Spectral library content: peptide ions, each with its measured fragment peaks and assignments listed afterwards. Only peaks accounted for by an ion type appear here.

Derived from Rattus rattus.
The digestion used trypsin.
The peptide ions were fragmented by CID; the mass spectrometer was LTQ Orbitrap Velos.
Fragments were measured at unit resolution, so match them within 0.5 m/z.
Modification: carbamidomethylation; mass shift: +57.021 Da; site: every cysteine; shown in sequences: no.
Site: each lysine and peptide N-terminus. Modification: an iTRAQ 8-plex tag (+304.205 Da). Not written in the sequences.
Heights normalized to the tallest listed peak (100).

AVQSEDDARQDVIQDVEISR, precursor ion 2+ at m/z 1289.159
375.31 33 y3
376.29 78 b1
377.33 12 b1 isotope
447.39 33 a2
457.36 14 b2-H2O
458.30 5 b2-H2O isotope
475.34 100 b2
476.40 13 b2 isotope
486.34 12 y4-H2O
603.43 64 y5 or b3
718.45 6 y6
819.59 6 b5
934.52 33 b6
935.57 11 b6 isotope
959.64 7 y8
1041.65 5 y9-NH3
1049.59 45 b7
1050.62 23 b7 isotope
1058.75 35 y9
1059.69 18 y9 isotope
1155.65 7 y10-H2O
1173.65 6 y10
1457.97 5 y12
1502.79 6 b11-NH3
1511.95 13 y13-NH3
1512.99 7 y13-NH3 isotope
1519.83 42 b11
1520.77 32 b11 isotope
1528.90 37 y13
1618.96 9 b12
1625.93 5 y14-H2O
1643.97 33 y14
1644.88 11 y14 isotope
1958.07 10 b15-NH3 or y17-NH3
1975.13 29 b15 or y17
Match confidence: very strong

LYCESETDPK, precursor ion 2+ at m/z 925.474
418.35 6 b1
451.38 4 y1
530.36 4 y2-H2O
548.39 79 y2
549.37 11 y2 isotope
581.40 4 b2
870.56 6 b4
871.54 2 b4 isotope
1086.54 4 b6
1087.60 1 b6 isotope
1169.60 1 b7-H2O
1269.59 2 y8
1270.62 1 y8 isotope
1284.56 6 b8-H2O
1285.57 3 b8-H2O isotope
1302.62 100 b8
1303.59 50 b8 isotope
1432.64 4 y9
1433.68 3 y9 isotope
Match confidence: very strong

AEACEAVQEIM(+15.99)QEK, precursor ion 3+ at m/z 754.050
428.43 12 y4 2+
451.39 55 y1
452.41 9 y1 isotope
468.83 13 b6 2+
484.96 10 y5 2+
505.31 10 b2
562.38 12 y2-H2O
576.40 8 b3
580.38 36 y2
604.62 10 y7-H2O 2+
613.37 7 y7 2+
646.94 100 b9 2+
691.51 17 y3-NH3
703.28 14 b10 2+
708.53 36 y3
709.51 12 y3 isotope
776.84 9 b11 2+
838.52 7 y4-NH3
855.53 60 y4
856.52 18 y4 isotope
865.51 19 b5
866.61 9 b5 isotope
905.76 62 b13 2+
936.51 41 b6
937.46 14 b6 isotope
968.62 26 y5
969.78 14 y5 isotope
1035.52 81 b7
1036.53 26 b7 isotope
1097.62 13 y6
1163.55 23 b8
1164.52 9 b8 isotope
1225.68 8 y7
1292.58 20 b9
1293.57 12 b9 isotope
1405.68 24 b10
1406.64 13 b10 isotope
1552.64 9 b11
Match confidence: very strong

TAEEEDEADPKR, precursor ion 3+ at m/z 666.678
352.85 100 y3 2+
406.34 5 b1
446.00 12 y5 2+
477.33 5 b2
510.38 51 y6 2+
567.95 8 y7 2+
606.40 13 b3
632.52 11 y8 2+
704.51 39 y3
705.56 12 y3 isotope
735.45 11 b4
761.50 9 y10 2+
796.90 10 y11 2+
819.45 7 y4
864.39 9 b5
961.54 5 b6-H2O
979.57 35 b6
980.63 11 b6 isotope
1108.51 9 b7
1276.53 12 b9-H2O
1294.56 49 b9
1295.51 30 b9 isotope
Match confidence: very strong

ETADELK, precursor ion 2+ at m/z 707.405
433.31 13 y1-H2O
434.26 67 b1
451.42 67 y1
535.30 24 b2
564.40 37 y2
606.46 28 b3
676.54 48 y3-NH3
677.48 20 y3-NH3 isotope
721.42 100 b4
722.41 25 b4 isotope
808.55 38 y4
832.60 13 b5-H2O
850.51 63 b5
851.60 14 b5 isotope
879.65 24 y5
880.68 17 y5 isotope
945.60 13 b6-H2O
962.59 13 y6-H2O
963.59 39 b6
964.62 22 b6 isotope
980.60 79 y6
981.60 38 y6 isotope
Match confidence: very strong